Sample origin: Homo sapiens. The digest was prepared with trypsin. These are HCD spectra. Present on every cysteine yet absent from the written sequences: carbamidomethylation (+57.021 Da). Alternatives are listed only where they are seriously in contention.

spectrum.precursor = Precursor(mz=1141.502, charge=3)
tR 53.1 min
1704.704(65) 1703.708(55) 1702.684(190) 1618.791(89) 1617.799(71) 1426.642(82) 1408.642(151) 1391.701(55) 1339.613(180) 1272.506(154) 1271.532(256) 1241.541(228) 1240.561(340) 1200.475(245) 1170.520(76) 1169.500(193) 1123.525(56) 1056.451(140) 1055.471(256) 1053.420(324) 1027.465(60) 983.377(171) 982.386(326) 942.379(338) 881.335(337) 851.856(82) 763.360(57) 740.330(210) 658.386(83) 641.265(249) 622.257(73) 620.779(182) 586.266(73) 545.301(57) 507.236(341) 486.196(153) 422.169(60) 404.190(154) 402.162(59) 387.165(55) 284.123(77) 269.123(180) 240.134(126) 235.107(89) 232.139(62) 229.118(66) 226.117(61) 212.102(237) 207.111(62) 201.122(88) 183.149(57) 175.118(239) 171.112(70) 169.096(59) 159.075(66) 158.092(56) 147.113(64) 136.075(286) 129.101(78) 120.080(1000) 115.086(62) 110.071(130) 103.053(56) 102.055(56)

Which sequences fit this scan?
[Gln->pyro-Glu]-QSFTGHVSDINAVSFFPNGYAFATGSDDATCR, 99%

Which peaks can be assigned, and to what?
110.071 is H immonium; 120.080 is F immonium; 136.075 is Y immonium; 158.092 is y1-NH3; 159.075 is int(TG); 171.112 is int(AV); 175.118 is y1; 201.122 is int(DI-CO); 207.111 is int(SF-CO); 212.102 is int(PN); 229.118 is int(DI); 235.107 is int(SF); 269.123 is int(PNG); 486.196 is b5-H2O; 507.236 is y4; 620.779 is b12²⁺; 622.257 is y5; 641.265 is b6; 740.330 is b7; 851.856 is y16²⁺; 881.335 is y8; 942.379 is b9; 982.386 is y9; 1053.420 is y10; 1055.471 is b10; 1169.500 is b11; 1200.475 is y11; 1240.561 is b12; 1271.532 is y12; 1339.613 is b13; 1408.642 is b14-H2O; 1426.642 is b14; 1702.684 is y16

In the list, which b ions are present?
b6, b7, b9, b10, b11, b12, b13 and b14.